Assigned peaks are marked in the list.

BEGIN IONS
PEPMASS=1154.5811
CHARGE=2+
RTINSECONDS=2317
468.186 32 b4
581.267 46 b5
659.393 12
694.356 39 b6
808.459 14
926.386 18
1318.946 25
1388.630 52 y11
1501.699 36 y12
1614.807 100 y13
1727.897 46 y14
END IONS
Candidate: SHDQLILLNTQNLYEDYTK
How sure: probable
Modifications: none
Formula: C102H158N26O35
Share of listed intensity explained: 84%
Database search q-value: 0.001

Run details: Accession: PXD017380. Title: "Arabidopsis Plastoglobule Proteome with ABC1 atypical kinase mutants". Derived from Arabidopsis thaliana. The digest was prepared with trypsin. The instrument used was Q Exactive.